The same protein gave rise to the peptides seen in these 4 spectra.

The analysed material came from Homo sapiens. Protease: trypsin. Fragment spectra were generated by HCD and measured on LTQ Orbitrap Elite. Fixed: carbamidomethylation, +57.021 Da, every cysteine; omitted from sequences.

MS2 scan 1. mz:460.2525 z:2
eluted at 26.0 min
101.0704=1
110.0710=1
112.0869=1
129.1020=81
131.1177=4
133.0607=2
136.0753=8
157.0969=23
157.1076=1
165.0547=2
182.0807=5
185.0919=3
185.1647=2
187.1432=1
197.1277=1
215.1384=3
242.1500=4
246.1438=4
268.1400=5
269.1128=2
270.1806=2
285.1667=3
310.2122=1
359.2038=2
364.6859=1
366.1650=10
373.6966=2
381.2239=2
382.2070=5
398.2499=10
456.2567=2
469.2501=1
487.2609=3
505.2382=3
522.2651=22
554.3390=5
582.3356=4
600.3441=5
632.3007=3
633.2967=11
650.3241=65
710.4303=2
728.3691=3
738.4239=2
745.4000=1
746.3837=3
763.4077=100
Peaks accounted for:
mz,ion
182.0807,y1 +Y
269.1128,y2 +S
366.1650,y3 +P
522.2651,y4 +R
650.3241,y5 +Q
763.4077,y6 +L
382.2070,y6(2+)
157.0969,b2 +GV
270.1806,b3 +L
554.3390,b5 +QR
738.4239,b7 +PS
505.2382,y4-17
633.2967,y5-17
745.4000,y6-18
746.3837,y6-17
373.6966,y6-17(2+)
129.1020,a2
710.4303,a7
185.0919,internal PS
242.1500,internal LQ
285.1667,internal QR
398.2499,internal LQR
469.2501,internal QRPS
101.0704,imm Q
112.0869,imm R-17
136.0753,imm Y
Candidates, best first:
1. GVLQRPSY | very high, 99%

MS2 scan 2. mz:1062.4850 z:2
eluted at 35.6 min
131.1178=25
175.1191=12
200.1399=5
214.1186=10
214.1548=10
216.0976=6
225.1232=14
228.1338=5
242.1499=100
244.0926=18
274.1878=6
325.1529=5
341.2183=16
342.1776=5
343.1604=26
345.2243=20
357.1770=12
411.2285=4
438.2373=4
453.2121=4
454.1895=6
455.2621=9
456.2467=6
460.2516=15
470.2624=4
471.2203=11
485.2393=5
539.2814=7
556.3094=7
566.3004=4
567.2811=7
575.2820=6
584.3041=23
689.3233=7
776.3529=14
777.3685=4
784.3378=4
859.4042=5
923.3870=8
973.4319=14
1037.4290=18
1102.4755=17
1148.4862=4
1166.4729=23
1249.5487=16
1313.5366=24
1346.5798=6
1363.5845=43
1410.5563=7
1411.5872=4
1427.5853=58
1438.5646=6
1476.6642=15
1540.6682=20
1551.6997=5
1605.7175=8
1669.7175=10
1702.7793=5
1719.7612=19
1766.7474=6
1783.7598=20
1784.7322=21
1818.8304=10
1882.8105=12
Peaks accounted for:
mz,ion
175.1191,y1 +R
274.1878,y2 +V
345.2243,y3 +A
460.2516,y4 +D
575.2820,y5 +D
689.3233,y6 +N
776.3529,y7 +S
923.3870,y8 +M(ox)
1037.4290,y9 +N
1166.4729,y10 +E
1313.5366,y11 +F
1427.5853,y12 +N
1540.6682,y13 +I
1669.7175,y14 +E
1783.7598,y15 +N
1882.8105,y16 +V
242.1499,b2 +LQ
341.2183,b3 +V
455.2621,b4 +N
584.3041,b5 +E
973.4319,y9-64
1102.4755,y10-64
1249.5487,y11-64
1363.5845,y12-64
1410.5563,y12-17
1476.6642,y13-64
1605.7175,y14-64
1719.7612,y15-64
1818.8304,y16-64
225.1232,b2-17
438.2373,b4-17
567.2811,b5-17
214.1548,a2
556.3094,a5
200.1399,internal QV-28
214.1186,internal VN
216.0976,internal NE-28
228.1338,internal QV
244.0926,internal NE
325.1529,internal VNE-18
342.1776,internal QVN
343.1604,internal VNE
357.1770,internal NEI
456.2467,internal VNEI
471.2203,internal QVNE
Candidates, best first:
1. LQVNEINFENM(ox)SNDDAVR | very high, 99%

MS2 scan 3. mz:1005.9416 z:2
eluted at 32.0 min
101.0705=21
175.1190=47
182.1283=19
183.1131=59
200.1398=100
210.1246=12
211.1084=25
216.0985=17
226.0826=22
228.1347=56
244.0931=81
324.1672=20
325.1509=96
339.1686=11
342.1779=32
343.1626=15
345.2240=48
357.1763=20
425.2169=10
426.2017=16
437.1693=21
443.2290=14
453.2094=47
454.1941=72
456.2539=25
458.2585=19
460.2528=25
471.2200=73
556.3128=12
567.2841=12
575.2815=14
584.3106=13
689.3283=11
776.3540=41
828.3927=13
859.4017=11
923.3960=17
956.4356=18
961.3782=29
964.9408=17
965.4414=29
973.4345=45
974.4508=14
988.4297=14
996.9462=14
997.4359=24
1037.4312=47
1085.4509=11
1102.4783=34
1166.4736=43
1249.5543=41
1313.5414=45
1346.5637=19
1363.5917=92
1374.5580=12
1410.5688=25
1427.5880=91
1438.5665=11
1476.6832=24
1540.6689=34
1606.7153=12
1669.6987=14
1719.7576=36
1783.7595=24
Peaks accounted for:
mz,ion
175.1190,y1 +R
345.2240,y3 +AV
460.2528,y4 +D
575.2815,y5 +D
689.3283,y6 +N
776.3540,y7 +S
923.3960,y8 +M(ox)
1037.4312,y9 +N
1166.4736,y10 +E
1313.5414,y11 +F
1427.5880,y12 +N
1540.6689,y13 +I
1669.6987,y14 +E
1783.7595,y15 +N
228.1347,b2 +QV
342.1779,b3 +N
471.2200,b4 +E
584.3106,b5 +I
974.4508,b8 +NFE
443.2290,y4-17
973.4345,y9-64
1102.4783,y10-64
1363.5917,y12-64
1410.5688,y12-17
1719.7576,y15-64
210.1246,b2-18
211.1084,b2-17
324.1672,b3-18
325.1509,b3-17
453.2094,b4-18
454.1941,b4-17
567.2841,b5-17
828.3927,b7-17
101.0705,a1
200.1398,a2
556.3128,a5
996.9462,precursor-18(2+)
997.4359,precursor-17(2+)
216.0985,internal NE-28
226.0826,internal NE-18
244.0931,internal NE
339.1686,internal NEI-18
343.1626,internal VNE
357.1763,internal NEI
Candidates, best first:
1. QVNEINFENM(ox)SNDDAVR | very high, 99%

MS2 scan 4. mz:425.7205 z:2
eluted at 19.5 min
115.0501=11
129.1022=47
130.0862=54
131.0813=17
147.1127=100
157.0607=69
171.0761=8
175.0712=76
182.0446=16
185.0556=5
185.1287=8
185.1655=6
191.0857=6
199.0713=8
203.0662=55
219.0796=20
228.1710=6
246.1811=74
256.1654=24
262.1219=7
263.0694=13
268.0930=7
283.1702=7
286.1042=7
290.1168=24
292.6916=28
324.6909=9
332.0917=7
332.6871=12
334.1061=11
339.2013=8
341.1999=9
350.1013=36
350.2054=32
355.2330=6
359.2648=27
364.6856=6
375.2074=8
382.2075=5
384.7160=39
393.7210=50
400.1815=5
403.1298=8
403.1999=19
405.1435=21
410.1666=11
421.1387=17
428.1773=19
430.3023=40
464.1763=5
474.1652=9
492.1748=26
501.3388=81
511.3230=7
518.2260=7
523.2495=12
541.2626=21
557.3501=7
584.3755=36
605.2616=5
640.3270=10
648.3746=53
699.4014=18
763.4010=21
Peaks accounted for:
mz,ion
147.1127,y1 +K
246.1811,y2 +V
359.2648,y3 +I
430.3023,y4 +A
501.3388,y5 +A
648.3746,y6 +M(ox)
324.6909,y6(2+)
763.4010,y7 +D
382.2075,y7(2+)
203.0662,b2 +SD
350.1013,b3 +M(ox)
421.1387,b4 +A
492.1748,b5 +A
605.2616,b6 +I
129.1022,y1-18
130.0862,y1-17
228.1710,y2-18
584.3755,y6-64
292.6916,y6-64(2+)
699.4014,y7-64
350.2054,y7-64(2+)
185.0556,b2-18
286.1042,b3-64
332.0917,b3-18
403.1298,b4-18
428.1773,b5-64
474.1652,b5-18
541.2626,b6-64
640.3270,b7-64
175.0712,a2
393.7210,precursor-64(2+)
185.1287,internal AI
191.0857,internal M(ox)A-28
219.0796,internal M(ox)A
256.1654,internal AAI
263.0694,internal DM(ox)
290.1168,internal M(ox)AA
334.1061,internal DM(ox)A
355.2330,internal AAIV
403.1999,internal M(ox)AAI
405.1435,internal DM(ox)AA
Candidates, best first:
1. SDM(ox)AAIVK | very high, 99%

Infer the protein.
Segment polarity protein dishevelled homolog DVL-3 (DVL3, Q92997).

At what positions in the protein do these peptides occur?
GVLQRPSY (35-42), LQVNEINFENMSNDDAVR (300-317), QVNEINFENMSNDDAVR (301-317), SDMAAIVK (410-417).

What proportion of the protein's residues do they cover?
The peptides cover 34 of the 716 residues, i.e. 5%.